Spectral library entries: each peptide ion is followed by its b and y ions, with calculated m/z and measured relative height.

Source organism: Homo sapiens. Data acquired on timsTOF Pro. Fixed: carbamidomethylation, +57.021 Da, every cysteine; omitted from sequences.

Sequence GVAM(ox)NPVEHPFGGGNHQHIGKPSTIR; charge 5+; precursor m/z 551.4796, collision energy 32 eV
<peaks>
mass=1008.595, height=12 = y9
mass=871.536, height=49 = y8
mass=758.452, height=44 = y7
mass=701.430, height=25 = y6
mass=573.336, height=100 = y5
mass=504.801, height=95 = y9 2+
mass=476.283, height=52 = y4
mass=476.221, height=11 = b9 2+
mass=228.134, height=69 = b3
</peaks>

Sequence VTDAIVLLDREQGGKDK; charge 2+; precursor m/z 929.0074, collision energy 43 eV
<peaks>
mass=1225.679, height=39 = b11
mass=1145.591, height=53 = y10
mass=1032.507, height=76 = y9
mass=940.535, height=15 = b9
mass=917.480, height=76 = y8
mass=761.379, height=15 = y7
mass=712.424, height=46 = b7
mass=632.336, height=62 = y6
mass=599.340, height=82 = b6
mass=500.271, height=80 = b5
mass=447.256, height=14 = y4
mass=390.235, height=100 = y3
mass=387.187, height=96 = b4
mass=316.150, height=81 = b3
mass=262.140, height=53 = y2
</peaks>

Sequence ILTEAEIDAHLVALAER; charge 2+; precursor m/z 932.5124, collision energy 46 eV
<peaks>
mass=1489.826, height=34 = b14
mass=1407.759, height=49 = y13
mass=1336.722, height=8 = y12
mass=1305.705, height=28 = b12
mass=1207.679, height=9 = y11
mass=1206.636, height=15 = b11
mass=1094.595, height=47 = y10
mass=1093.552, height=37 = b10
mass=979.568, height=50 = y9
mass=956.494, height=7 = b9
mass=908.531, height=37 = y8
mass=885.456, height=22 = b8
mass=771.472, height=33 = y7
mass=770.429, height=29 = b7
mass=658.388, height=7 = y6
mass=657.345, height=100 = b6
mass=559.320, height=34 = y5
mass=528.303, height=53 = b5
mass=488.283, height=24 = y4
mass=457.266, height=60 = b4
mass=375.199, height=41 = y3
mass=328.223, height=51 = b3
mass=304.162, height=22 = y2
mass=227.175, height=22 = b2
</peaks>

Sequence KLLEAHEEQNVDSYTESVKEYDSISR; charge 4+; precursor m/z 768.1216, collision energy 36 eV
<peaks>
mass=1312.638, height=13 = y11
mass=1293.583, height=26 = y22 2+
mass=1192.596, height=34 = b10
mass=1189.535, height=19 = y20 2+
mass=1183.595, height=40 = y10
mass=1125.014, height=19 = y19 2+
mass=1101.040, height=14 = b19 2+
mass=1096.563, height=30 = y9
mass=1078.553, height=68 = b9
mass=1060.493, height=43 = y18 2+
mass=1036.992, height=35 = b18 2+
mass=997.495, height=56 = y8
mass=996.463, height=62 = y17 2+
mass=987.458, height=54 = b17 2+
mass=950.494, height=56 = b8
mass=939.442, height=51 = y16 2+
mass=889.908, height=100 = y15 2+
mass=879.421, height=44 = b15 2+
mass=869.400, height=45 = y7
mass=832.394, height=92 = y14 2+
mass=821.452, height=38 = b7
mass=788.878, height=33 = y13 2+
mass=747.365, height=50 = b13 2+
mass=740.357, height=73 = y6
mass=707.346, height=66 = y12 2+
mass=703.849, height=33 = b12 2+
mass=692.409, height=29 = b6
mass=656.823, height=68 = y11 2+
mass=646.336, height=85 = b11 2+
mass=596.801, height=54 = b10 2+
mass=592.301, height=41 = y10 2+
mass=577.294, height=45 = y5
mass=555.350, height=10 = b5
mass=548.785, height=50 = y9 2+
mass=539.780, height=74 = b9 2+
mass=499.251, height=56 = y8 2+
mass=484.313, height=56 = b4
mass=475.751, height=67 = b8 2+
mass=462.267, height=31 = y4
mass=411.229, height=58 = b7 2+
mass=375.235, height=21 = y3
mass=355.270, height=27 = b3
mass=346.708, height=56 = b6 2+
mass=262.151, height=58 = y2
mass=242.186, height=65 = b2
</peaks>

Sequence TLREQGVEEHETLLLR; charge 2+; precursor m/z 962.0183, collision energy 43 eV
<peaks>
mass=1308.618, height=16 = b11
mass=1042.516, height=35 = b9
mass=1010.563, height=17 = y8
mass=913.474, height=35 = b8
mass=881.520, height=16 = y7
mass=784.431, height=45 = b7
mass=615.419, height=100 = y5
mass=371.240, height=39 = b3
</peaks>

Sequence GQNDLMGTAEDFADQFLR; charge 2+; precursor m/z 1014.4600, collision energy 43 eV
<peaks>
mass=1500.679, height=24 = y13
mass=1369.638, height=29 = y12
mass=1350.563, height=25 = b13
mass=1312.617, height=36 = y11
mass=1211.569, height=44 = y10
mass=1140.532, height=12 = y9
mass=1132.458, height=27 = b11
mass=1017.431, height=14 = b10
mass=1011.489, height=21 = y8
mass=896.462, height=28 = y7
mass=888.388, height=40 = b9
mass=817.351, height=11 = b8
mass=749.394, height=78 = y6
mass=716.303, height=78 = b7
mass=678.357, height=89 = y5
mass=659.282, height=100 = b6
mass=563.330, height=14 = y4
mass=528.241, height=93 = b5
mass=435.271, height=59 = y3
mass=415.157, height=60 = b4
mass=300.130, height=27 = b3
mass=288.203, height=69 = y2
</peaks>

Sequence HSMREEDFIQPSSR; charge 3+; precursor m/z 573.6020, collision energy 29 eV
<peaks>
mass=1145.504, height=45 = b9
mass=1032.420, height=88 = b8
mass=791.370, height=47 = y13 2+
mass=747.854, height=69 = y12 2+
mass=687.378, height=14 = y6
mass=682.334, height=71 = y11 2+
mass=637.285, height=49 = b10 2+
mass=574.294, height=60 = y5
mass=516.714, height=92 = b8 2+
mass=475.241, height=33 = y8 2+
mass=446.236, height=100 = y4
mass=443.180, height=71 = b7 2+
mass=385.666, height=51 = b6 2+
mass=349.183, height=42 = y3
</peaks>

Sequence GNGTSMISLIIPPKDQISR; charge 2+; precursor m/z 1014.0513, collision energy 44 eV
<peaks>
mass=1366.805, height=10 = y12
mass=1053.605, height=71 = y9
mass=974.498, height=67 = b10
mass=940.521, height=100 = y8
mass=861.413, height=65 = b9
mass=843.468, height=10 = y7
mass=748.329, height=21 = b8
mass=661.297, height=45 = b7
mass=618.321, height=21 = y5
mass=548.213, height=11 = b6
mass=503.294, height=45 = y4
mass=417.173, height=37 = b5
</peaks>

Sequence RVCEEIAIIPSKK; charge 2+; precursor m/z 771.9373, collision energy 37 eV
<peaks>
mass=1268.667, height=8 = b11
mass=1084.582, height=22 = b9
mass=971.498, height=47 = b8
mass=858.414, height=44 = b7
mass=787.377, height=8 = b6
mass=685.461, height=35 = y6
mass=674.293, height=41 = b5
mass=572.377, height=56 = y5
mass=545.250, height=18 = b4
mass=459.293, height=100 = y4
mass=362.240, height=31 = y3
mass=275.208, height=34 = y2
</peaks>

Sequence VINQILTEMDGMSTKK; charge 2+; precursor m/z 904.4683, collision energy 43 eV
<peaks>
mass=1481.734, height=7 = y13
mass=1353.675, height=32 = y12
mass=1240.591, height=43 = y11
mass=1127.507, height=40 = y10
mass=1042.560, height=17 = b9
mass=1026.459, height=27 = y9
mass=911.520, height=15 = b8
mass=897.417, height=26 = y8
mass=782.477, height=8 = b7
mass=766.376, height=16 = y7
mass=681.429, height=29 = b6
mass=651.349, height=67 = y6
mass=594.328, height=40 = y5
mass=568.345, height=100 = b5
mass=463.287, height=33 = y4
mass=455.261, height=74 = b4
mass=376.255, height=15 = y3
mass=327.203, height=94 = b3
mass=275.208, height=14 = y2
mass=213.160, height=33 = b2
</peaks>

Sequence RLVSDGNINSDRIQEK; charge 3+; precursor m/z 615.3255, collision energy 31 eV
<peaks>
mass=989.501, height=32 = y8
mass=875.458, height=12 = y7
mass=855.468, height=15 = b8
mass=849.432, height=41 = b15 2+
mass=788.426, height=40 = y6
mass=787.892, height=90 = y14 2+
mass=784.911, height=79 = b14 2+
mass=742.384, height=90 = b7
mass=720.881, height=100 = b13 2+
mass=637.328, height=70 = y11 2+
mass=628.341, height=68 = b6
mass=586.289, height=39 = b11 2+
mass=571.320, height=12 = b5
mass=551.796, height=55 = y9 2+
mass=517.298, height=83 = y4
mass=404.214, height=30 = y3
mass=337.203, height=51 = y5 2+
mass=276.155, height=29 = y2
</peaks>